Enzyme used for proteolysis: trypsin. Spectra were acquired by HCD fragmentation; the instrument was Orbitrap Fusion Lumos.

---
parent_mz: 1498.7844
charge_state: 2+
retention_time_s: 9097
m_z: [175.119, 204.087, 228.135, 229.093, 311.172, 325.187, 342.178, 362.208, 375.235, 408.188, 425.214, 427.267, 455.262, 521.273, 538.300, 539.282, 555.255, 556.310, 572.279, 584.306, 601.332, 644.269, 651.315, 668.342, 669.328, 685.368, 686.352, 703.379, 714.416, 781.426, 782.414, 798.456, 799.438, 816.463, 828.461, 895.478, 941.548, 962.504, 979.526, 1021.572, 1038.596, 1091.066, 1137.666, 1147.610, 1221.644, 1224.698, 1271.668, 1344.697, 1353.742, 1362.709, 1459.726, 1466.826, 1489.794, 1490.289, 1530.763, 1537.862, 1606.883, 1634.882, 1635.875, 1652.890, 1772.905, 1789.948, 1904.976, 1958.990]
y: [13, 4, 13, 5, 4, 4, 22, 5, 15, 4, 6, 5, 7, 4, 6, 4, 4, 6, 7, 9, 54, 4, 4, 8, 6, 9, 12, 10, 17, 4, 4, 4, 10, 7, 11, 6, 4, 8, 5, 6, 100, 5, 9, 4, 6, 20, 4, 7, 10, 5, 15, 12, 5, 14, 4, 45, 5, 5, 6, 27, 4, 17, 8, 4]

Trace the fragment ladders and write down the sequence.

In neutral form, the 2+ precursor at m/z 1498.7844 has a mass of 2995.554 Da.

y ladder (C-terminus first), start = water + proton (19.018):
y1 175.119: +156.101 = R
y3 375.235: +200.116 = perhaps L/I + S, or T + V (order unknown)
y5 601.332: +226.097 = perhaps E + P (order unknown)
y6 714.416: +113.084 = L/I
y7 828.461: +114.045 = N
y8 941.548: +113.087 = L/I
y9 1038.596: +97.048 = P
y10 1137.666: +99.070 = V
y11 1224.698: +87.032 = S
y12 1353.742: +129.044 = E
y13 1466.826: +113.084 = L/I
y14 1537.862: +71.036 = A
y15 1652.890: +115.028 = perhaps D
y16 1789.948: +137.058 = H
y17 1904.976: +115.028 = D
What is left from the last y ion to MH+: 1091.59 = an unresolved gap

b series, reading in from the N-terminus, initial value a proton (1.007):
b2 228.135: +227.128 = perhaps A + R, or L/I + N, or Q + V (order unknown)
b3 342.178: +114.043 = N
b4 455.262: +113.084 = L/I
b5 556.310: +101.048 = T
b6 703.379: +147.069 = F
b7 816.463: +113.084 = L/I
b8 979.526: +163.063 = Y
b? 1344.697: +365.171 = an unresolved gap
b? 1459.726: +115.029 = perhaps D
b? 1530.763: +71.037 = A
b? 1772.905: +242.142 = perhaps E + L/I, or K + N (order unknown)
b? 1958.990: +186.085 = perhaps W, or S + V (order unknown)

Between the cleavages of b 979.526 and y 1904.976, by the precursor mass: 113.07 = L/I

Combined: [gap 227.128]NLTFLYLDH[gap 115.029]ALESVPLNL[gap 226.097][gap 200.116]R. These steps give only the mass of each gap. I and L are not distinguished.

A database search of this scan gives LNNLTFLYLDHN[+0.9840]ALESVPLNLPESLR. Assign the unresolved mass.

227.128 Da is LN, whose residues add up to 227.127.
115.029 Da is N[+0.9840], whose residues add up to 115.027.
226.097 Da is PE, whose residues add up to 226.095.
200.116 Da is SL, whose residues add up to 200.116.
The whole peptide comes to 2995.565 Da, against 2995.554 measured.

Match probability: 99%
Explained peaks:
175.12	y1
228.14	b2
229.09	int(NN)
325.19	int(PLN)
342.18	b3
362.21	int(LTF)
375.24	y3
427.27	a4
455.26	b4
538.30	b5-18
539.28	b5-17
556.31	b5
584.31	y5-17
601.33	y5
685.37	b6-18
686.35	b6-17
703.38	b6
714.42	y6
798.46	b7-18
799.44	b7-17
816.46	b7
828.46	y7
895.48	y16^2
941.55	y8
962.50	b8-17
979.53	b8
1021.57	y9-17
1038.60	y9
1091.07	y19^2
1137.67	y10
1147.61	y20^2
1224.70	y11
1271.67	y22^2
1344.70	b11
1353.74	y12
1459.73	b12
1466.83	y13
1489.79	prec-18^2
1490.29	prec-17^2
1530.76	b13
1537.86	y14
1634.88	y15-18
1635.88	y15-17
1652.89	y15
1772.91	b15
1789.95	y16
1904.98	y17
1958.99	b17